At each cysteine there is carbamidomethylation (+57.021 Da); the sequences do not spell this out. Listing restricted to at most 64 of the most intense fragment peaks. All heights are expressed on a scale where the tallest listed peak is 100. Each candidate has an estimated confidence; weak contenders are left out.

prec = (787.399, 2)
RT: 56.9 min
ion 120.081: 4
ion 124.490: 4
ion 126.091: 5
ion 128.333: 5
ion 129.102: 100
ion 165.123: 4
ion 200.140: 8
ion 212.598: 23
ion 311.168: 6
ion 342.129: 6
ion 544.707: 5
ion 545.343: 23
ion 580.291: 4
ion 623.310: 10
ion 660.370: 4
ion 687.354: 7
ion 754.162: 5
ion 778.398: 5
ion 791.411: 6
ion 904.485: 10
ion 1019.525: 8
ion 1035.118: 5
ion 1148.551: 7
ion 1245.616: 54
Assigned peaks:
imm. K(ac)-17	126.09
int(AK)	200.14
b3-18	311.17
int(PED)	342.13
y4	545.34
y10^2	623.31
y5	660.37
y11^2	687.35
parent-18^2	778.40
y6	791.41
y7	904.49
y8	1019.53
y9	1148.55
y10	1245.62
Suggested sequence: EAKPEDLMDSK(ac)LR (confidence 99%)
PTMs: acetylation on K11 | Formula: C66H112N18O24S | Share of listed intensity explained: 50% | Source protein: Vesicle-associated membrane protein-associated protein B (Vapb, Q9QY76) | Precursor neutral mass: 1572.783 Da

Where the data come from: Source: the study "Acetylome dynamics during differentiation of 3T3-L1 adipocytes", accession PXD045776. Species: Mus musculus. Conditions of this sample: strain: 3T3-L1; material: differentiating adipocyte cells; extract: acetyl-lysine peptide immunoaffinity enrichment. The proteins had been digested by trypsin. Data acquired on Q Exactive HF.